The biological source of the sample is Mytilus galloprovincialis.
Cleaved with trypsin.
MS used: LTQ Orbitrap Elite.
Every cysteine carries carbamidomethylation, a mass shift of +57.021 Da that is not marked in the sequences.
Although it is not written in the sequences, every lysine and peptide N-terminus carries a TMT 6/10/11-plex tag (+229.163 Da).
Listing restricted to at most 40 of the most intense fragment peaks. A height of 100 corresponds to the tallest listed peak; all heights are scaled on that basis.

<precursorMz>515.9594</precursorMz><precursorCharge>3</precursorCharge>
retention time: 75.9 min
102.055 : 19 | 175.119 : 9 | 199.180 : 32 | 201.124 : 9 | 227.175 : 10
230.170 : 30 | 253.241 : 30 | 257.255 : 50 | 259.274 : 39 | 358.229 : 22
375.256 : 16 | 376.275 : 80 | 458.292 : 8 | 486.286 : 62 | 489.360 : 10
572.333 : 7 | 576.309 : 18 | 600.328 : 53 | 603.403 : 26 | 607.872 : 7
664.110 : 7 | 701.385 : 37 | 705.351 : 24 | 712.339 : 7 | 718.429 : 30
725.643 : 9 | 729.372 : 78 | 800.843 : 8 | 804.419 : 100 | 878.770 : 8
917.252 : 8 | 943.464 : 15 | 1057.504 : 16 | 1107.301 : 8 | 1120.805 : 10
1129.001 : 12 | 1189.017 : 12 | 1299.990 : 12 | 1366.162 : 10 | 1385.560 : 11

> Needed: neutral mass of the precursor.
1544.856 Da [(m/z − 1.00728) × 3].

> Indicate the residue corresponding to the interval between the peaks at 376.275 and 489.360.
Taking the difference yields 113.085, in agreement with leucine or isoleucine (L/I), residue mass 113.084.

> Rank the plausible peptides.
{"QQNEVDNLK": "very high"}

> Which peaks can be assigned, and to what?
376.28 = y1 +K; 489.36 = y2 +L; 603.40 = y3 +N; 718.43 = y4 +D; 358.23 = b1 +Q; 486.29 = b2 +Q; 600.33 = b3 +N; 729.37 = b4 +E; 943.46 = b6 +VD; 1057.50 = b7 +N; 712.34 = b4-17; 458.29 = a2; 572.33 = a3; 102.06 = imm(E); 230.17 = cleaved tag

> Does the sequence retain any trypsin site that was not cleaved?
Count: 0.

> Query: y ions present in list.
y1, y2, y3 and y4.

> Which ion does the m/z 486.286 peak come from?
m/z 486.286: b2, the first 2 residues (QQ), charge 1+.